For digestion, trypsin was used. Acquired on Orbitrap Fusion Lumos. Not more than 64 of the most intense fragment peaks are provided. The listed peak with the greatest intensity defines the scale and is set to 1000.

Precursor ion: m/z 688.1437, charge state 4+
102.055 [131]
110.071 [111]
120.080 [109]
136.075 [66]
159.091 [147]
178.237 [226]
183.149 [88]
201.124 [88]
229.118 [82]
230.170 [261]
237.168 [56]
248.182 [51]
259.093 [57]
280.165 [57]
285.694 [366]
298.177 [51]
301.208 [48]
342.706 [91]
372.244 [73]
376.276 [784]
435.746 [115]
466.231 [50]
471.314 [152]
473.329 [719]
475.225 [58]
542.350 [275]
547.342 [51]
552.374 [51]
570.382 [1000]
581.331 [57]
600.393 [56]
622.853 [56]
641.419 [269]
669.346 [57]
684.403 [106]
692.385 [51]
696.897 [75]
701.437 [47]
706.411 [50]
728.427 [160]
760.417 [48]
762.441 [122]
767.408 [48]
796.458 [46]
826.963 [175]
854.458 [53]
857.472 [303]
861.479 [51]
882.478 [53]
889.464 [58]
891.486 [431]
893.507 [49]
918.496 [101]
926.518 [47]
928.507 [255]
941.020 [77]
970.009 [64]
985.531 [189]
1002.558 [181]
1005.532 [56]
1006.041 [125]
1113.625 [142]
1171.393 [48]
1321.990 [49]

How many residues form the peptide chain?
22 residues.

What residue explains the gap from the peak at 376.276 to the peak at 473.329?
Observed 97.053, residue mass 97.053, matched to proline (P).

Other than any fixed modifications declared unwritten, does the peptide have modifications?
Yes, this peptide carries a TMT 6/10/11-plex tag on K9 and a TMT 6/10/11-plex tag on K22.

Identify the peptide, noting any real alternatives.
AAVAWEAGK[+229.1629]PLSIEEVEVAPPK[+229.1629] (0.99)

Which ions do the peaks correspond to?
570.382 y3 | 376.276 y1 | 473.329 y2 | 891.486 b15²⁺ | 285.694 y3²⁺ | 641.419 y4 | 230.170 cleaved tag | 826.963 b14²⁺ | 159.091 immonium W | 1113.625 b9 | 102.055 immonium E | 1006.041 b17²⁺ isotope | 762.441 b13²⁺ | 684.403 y15³⁺ | 201.124 LS internal | 229.118 EV internal | 941.020 b16²⁺ | 696.897 b12-H2O²⁺ | 259.093 EE internal | 669.346 PLSIEE internal | 280.165 PLS-H2O internal | 237.168 y2²⁺ | 1005.532 b17²⁺ | 882.478 b15-H2O²⁺ | 298.177 PLS internal | 552.374 y3-H2O | 893.507 y21³⁺